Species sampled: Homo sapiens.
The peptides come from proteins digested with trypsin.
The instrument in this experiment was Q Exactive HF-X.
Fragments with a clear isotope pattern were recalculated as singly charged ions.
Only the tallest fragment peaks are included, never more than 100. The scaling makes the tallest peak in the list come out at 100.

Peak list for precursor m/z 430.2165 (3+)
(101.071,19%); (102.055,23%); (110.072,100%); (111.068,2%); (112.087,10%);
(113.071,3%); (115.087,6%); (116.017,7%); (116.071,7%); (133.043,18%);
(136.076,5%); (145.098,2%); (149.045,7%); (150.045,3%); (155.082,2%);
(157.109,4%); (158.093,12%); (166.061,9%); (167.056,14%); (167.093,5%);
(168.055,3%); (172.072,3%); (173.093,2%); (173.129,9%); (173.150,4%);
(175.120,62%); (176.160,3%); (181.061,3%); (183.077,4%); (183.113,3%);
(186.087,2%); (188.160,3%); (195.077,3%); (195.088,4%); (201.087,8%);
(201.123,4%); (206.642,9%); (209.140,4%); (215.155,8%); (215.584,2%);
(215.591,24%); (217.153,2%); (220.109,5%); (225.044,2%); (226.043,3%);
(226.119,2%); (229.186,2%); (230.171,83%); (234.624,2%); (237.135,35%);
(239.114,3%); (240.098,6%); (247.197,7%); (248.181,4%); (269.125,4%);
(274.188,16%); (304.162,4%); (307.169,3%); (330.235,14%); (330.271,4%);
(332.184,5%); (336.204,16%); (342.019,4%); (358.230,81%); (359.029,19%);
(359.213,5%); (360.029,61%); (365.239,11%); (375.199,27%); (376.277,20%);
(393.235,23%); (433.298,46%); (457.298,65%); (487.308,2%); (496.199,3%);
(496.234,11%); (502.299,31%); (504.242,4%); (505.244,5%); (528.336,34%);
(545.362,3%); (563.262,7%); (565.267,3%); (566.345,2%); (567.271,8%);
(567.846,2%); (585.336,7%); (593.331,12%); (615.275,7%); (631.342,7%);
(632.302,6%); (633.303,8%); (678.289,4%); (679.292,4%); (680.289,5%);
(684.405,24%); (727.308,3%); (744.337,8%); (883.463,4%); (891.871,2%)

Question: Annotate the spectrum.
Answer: y1 +K(tmt) (376.277) | y2 +G (433.298) | y2^2+ (217.153) | y3 +C(cam) (593.331) | b2 +VH (237.135) | b3 +V (336.204) | b4 +C(cam) (496.234) | b5 +A (567.271) | a2 (209.140) | imm. E (102.055) | imm. H (110.072) | imm. C(cam) (133.043) | cleaved tag (230.171)

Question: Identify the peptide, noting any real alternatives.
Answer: VHVC(cam)AEC(cam)GK(tmt)
Conf.: 99%
Not ruled out: n/a

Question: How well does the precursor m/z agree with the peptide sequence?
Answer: m/z (calc) = 430.2162; error = +0.8 ppm.

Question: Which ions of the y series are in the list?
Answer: y1, y2 and y3.